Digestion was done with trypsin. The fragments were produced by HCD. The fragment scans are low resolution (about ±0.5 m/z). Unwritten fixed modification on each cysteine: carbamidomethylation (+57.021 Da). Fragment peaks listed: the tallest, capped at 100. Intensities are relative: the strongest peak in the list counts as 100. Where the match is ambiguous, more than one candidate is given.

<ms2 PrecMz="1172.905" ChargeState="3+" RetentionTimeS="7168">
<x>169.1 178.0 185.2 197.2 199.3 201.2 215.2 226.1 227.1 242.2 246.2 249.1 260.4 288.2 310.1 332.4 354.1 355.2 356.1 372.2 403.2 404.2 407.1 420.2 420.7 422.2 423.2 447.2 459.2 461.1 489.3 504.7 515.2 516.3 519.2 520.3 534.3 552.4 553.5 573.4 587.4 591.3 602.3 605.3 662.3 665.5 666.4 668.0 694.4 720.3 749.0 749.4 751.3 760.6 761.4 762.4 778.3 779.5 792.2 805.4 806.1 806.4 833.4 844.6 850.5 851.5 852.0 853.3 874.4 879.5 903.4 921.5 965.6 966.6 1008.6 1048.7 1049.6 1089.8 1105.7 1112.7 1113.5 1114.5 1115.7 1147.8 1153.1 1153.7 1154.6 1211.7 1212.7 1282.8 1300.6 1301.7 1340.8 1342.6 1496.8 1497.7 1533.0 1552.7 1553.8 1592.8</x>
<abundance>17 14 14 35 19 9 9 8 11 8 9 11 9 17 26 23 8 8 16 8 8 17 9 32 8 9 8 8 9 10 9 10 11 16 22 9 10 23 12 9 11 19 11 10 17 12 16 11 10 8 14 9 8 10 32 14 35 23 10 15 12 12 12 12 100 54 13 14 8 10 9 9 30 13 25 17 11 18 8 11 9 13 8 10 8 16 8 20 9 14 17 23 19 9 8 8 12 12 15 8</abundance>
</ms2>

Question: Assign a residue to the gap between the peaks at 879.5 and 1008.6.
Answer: It works out to 129.1, which fits glutamate (E) (residue mass 129.0).

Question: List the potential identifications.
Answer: QCDQFVTEYEPVLIEILVEVM(ox)DPSFVCLK - 98%

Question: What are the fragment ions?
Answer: 420.2 y3; 519.2 y4; 666.4 y5; 850.5 y7; 965.6 y8; 1112.7 y9; 1211.7 y10; 1340.8 y11; 720.3 y12²⁺; 1552.7 y13; 404.2 b3; 778.3 b6; 879.5 b7; 1008.6 b8; 1300.6 b10; 1496.8 b12; 242.2 y2-H2O; 403.2 y3-NH3; 515.2 b4-NH3; 662.3 b5-NH3; 761.4 b6-NH3; 1592.8 b13-NH3; 260.4 y2 or y4²⁺; 833.4 y14²⁺ or y7-NH3; 1153.7 b19²⁺ or b9-H2O; 520.3 y4+i; 762.4 b6-NH3+i; 851.5 y7+i; 966.6 y8+i; 1113.5 y9+i; 1212.7 y10+i; 1497.7 b12+i

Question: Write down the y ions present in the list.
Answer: y3, y4, y5, y7, y8, y9, y10, y11, y12 and y13.

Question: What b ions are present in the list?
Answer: b3, b6, b7, b8, b10 and b12.

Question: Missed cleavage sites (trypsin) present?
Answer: None were missed.

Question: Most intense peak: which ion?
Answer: At m/z 850.5: y7, corresponding to the last 7 residues (PSFVCLK), charge 1+.